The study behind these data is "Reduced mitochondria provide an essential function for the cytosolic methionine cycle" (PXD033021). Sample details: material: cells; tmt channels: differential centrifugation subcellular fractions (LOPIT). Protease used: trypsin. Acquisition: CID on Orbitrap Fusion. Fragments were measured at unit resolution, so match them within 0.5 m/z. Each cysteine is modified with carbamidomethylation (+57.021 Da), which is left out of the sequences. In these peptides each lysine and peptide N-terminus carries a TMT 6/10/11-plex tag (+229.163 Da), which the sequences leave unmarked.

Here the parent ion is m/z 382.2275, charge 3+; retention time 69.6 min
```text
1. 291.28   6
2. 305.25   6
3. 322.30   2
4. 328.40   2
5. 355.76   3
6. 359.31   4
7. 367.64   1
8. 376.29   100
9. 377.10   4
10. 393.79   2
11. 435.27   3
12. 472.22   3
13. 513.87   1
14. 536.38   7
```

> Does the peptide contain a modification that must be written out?
No, there is none to report.

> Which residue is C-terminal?
R, arginine.

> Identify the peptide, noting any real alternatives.
ELHTLFR (confident, 99%)

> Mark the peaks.
376.29 precursor-H2O 3+; 536.38 y4; 359.31 b1; 472.22 b2; 435.27 y3; 355.76 b4 2+; 393.79 y6 2+